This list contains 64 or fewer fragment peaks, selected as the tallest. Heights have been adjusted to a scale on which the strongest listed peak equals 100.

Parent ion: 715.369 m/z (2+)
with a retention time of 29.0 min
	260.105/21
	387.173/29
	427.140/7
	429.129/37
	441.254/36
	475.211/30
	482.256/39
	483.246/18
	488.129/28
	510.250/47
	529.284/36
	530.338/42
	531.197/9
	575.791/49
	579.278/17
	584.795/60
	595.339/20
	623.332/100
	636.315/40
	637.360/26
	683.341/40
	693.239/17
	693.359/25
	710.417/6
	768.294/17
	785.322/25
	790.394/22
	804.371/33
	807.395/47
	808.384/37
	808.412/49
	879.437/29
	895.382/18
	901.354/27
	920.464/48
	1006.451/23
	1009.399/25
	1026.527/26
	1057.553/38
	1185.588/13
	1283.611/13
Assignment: IMQHLNAAFEGAK
Reliability: very high, 99%
Calculated mass: 1428.7184 Da; Intensity explained: 45%; Bond coverage: 9 of 12; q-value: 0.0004; Observed mass: 1428.723 Da; Residues the ladder does not order: I1-M2, E10-A12
Peak annotations:
	260.105/21 (?)
	387.173/29 (?)
	427.140/7 (?)
	429.129/37 (?)
	441.254/36 (?)
	475.211/30 (?)
	482.256/39 (a4)
	483.246/18 (?)
	488.129/28 (?)
	510.250/47 (b4)
	529.284/36 (y10(2+))
	530.338/42 (?)
	531.197/9 (?)
	575.791/49 (?)
	579.278/17 (?)
	584.795/60 (y11-NH3(2+))
	595.339/20 (a5)
	623.332/100 (b5)
	636.315/40 (?)
	637.360/26 (?)
	683.341/40 (?)
	693.239/17 (?)
	693.359/25 (y7)
	710.417/6 (?)
	768.294/17 (?)
	785.322/25 (?)
	790.394/22 (b7-H2O)
	804.371/33 (?)
	807.395/47 (y8)
	808.384/37 (?)
	808.412/49 (b7)
	879.437/29 (b8)
	895.382/18 (?)
	901.354/27 (?)
	920.464/48 (?)
	1006.451/23 (?)
	1009.399/25 (?)
	1026.527/26 (b9)
	1057.553/38 (y10)
	1185.588/13 (y11)
	1283.611/13 (b12)

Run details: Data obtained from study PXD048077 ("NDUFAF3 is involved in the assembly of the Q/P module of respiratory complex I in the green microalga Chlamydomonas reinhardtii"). The sample was obtained from Chlamydomonas reinhardtii. The study asks how mitochondrial complex I, including the ferredoxin bridge and carbonic anhydrase domain, is assembled in Chlamydomonas reinhardtii, focusing on the assembly factor NDUFAF3. Mitochondria from a strain with C-terminally 3xFLAG-tagged NDUFAF3 were used for anti-FLAG immunoprecipitations, compared with wild-type mitochondria. Protein G immunoprecipitations with or without TYKY antibodies were also run, and interacting proteins were identified by mass spectrometry. Digestion was done with trypsin. The measurements were made on Q Exactive.